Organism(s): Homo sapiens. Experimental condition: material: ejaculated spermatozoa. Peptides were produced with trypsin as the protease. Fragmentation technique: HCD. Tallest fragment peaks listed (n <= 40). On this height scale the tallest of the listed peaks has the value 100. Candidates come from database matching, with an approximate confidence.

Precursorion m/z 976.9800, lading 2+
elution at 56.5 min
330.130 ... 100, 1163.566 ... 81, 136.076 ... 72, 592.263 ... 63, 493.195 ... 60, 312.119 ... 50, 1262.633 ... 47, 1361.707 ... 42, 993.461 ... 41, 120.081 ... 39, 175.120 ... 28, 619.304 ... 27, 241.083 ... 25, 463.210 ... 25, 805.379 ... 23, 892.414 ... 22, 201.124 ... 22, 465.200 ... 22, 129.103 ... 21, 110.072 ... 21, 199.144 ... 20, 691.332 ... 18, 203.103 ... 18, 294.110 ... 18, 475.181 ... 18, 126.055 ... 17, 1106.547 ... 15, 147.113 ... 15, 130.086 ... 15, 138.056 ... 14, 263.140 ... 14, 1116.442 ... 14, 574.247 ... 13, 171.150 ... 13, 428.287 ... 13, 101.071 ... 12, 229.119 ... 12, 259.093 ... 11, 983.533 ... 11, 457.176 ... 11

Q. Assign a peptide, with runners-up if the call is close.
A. (ac)-ESAYVVVGITSWGVGC(cam)AR (almost certain)

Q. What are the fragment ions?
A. Imm-Y 136.076 | int VV-28 171.150 | y(1) 175.120 | int VV 199.144 | b(2)-18 241.083 | b(2) 259.093 | int YV 263.140 | b(3)-18 312.119 | b(3) 330.130 | y(4) 463.210 | a(4) 465.200 | b(4)-18 475.181 | b(4) 493.195 | b(5)-18 574.247 | b(5) 592.263 | y(6) 619.304 | b(6) 691.332 | y(7) 805.379 | y(8) 892.414 | y(9) 993.461 | y(10) 1106.547 | y(11) 1163.566 | y(12) 1262.633 | y(13) 1361.707

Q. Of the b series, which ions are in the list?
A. b2, b3, b4, b5 and b6.